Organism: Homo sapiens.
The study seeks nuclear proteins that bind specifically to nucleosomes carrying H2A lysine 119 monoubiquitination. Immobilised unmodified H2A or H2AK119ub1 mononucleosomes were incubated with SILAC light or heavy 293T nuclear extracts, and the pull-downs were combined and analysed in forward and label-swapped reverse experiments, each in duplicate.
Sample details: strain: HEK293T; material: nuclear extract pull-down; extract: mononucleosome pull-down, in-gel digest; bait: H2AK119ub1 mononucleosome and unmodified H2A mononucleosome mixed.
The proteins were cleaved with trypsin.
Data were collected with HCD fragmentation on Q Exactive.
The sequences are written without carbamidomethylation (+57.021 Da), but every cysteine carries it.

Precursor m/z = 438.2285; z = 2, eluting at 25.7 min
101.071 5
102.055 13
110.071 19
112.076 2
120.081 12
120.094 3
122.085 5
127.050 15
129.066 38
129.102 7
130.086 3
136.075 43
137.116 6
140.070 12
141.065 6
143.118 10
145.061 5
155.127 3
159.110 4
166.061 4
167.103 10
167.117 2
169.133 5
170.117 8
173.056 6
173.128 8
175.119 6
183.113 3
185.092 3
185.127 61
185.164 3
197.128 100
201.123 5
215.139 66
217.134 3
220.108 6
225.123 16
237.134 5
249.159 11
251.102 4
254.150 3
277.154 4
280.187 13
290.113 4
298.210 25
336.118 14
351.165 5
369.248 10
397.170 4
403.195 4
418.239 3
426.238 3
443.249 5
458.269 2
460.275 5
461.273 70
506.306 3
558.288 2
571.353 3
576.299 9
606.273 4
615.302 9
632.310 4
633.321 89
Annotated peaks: 185.13 (y(1) +R[+10.0083]) | 298.21 (y(2) +I) | 461.27 (y(3) +Y) | 576.30 (y(4) +D) | 633.32 (y(5) +G) | 167.12 (y(1)-H2O) | 558.29 (y(4)-H2O) | 225.12 (b(2)-H2O) | 397.17 (b(4)-H2O) | 102.06 (a(1)) | 215.14 (a(2)) | 145.06 (int(GD-CO)) | 173.06 (int(GD)) | 249.16 (int(YI-CO)) | 277.15 (int(YI)) | 336.12 (int(GDY)) | 136.08 (immonium Y)
Sequences that fit:
#1 EIGDYIR[+10.0083]: firm, 99%
Modified residues: a heavy SILAC label on R7
Molecular formula: C32[13C]6H60N6[15N]4O13
Theoretical neutral mass: 874.4424 Da
Mass error: +0.1 ppm
Explained intensity: 52%
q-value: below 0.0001
Protein's organism: Homo sapiens
Neutral mass: 874.442 Da
Order not fixed by the main ion series: E1-I2